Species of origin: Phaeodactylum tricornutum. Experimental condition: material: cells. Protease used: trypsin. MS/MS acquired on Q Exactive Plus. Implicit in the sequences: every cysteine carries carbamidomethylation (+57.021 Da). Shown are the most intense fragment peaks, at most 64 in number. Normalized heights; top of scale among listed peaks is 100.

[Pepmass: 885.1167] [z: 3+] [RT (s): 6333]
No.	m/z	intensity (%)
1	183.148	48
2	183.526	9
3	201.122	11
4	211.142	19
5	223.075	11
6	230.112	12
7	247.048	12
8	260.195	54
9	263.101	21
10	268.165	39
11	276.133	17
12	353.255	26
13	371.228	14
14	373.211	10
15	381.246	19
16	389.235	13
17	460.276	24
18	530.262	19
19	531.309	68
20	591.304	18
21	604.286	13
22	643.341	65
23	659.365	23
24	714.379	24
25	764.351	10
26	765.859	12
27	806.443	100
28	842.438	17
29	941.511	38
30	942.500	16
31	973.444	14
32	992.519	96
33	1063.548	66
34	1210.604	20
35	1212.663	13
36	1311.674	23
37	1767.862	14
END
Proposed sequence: FDPLGLAQVGSEQTFAWFQAAELK
Assignment confidence: 99%
Calculated monoisotopic mass: 2652.3224 Da; Precursor mass error: +2.2 ppm; Intensity explained: 82%; Bond coverage: 16 of 23; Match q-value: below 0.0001; Organism: Phaeodactylum tricornutum; Precursor neutral mass: 2652.328 Da
Assignments: int PL-CO (183.148); int PL (211.142); int QT (230.112); y2 (260.195); b2 (263.101); int PLG (268.165); int FQ (276.133); y3-H2O (371.228); int PLGL (381.246); y3 (389.235); y4 (460.276); b5 (530.262); y5 (531.309); b6 (643.341); y6 (659.365); b7 (714.379); y7 (806.443); b8 (842.438); b9 (941.511); y8 (992.519); y9 (1063.548); y10 (1210.604); y11 (1311.674)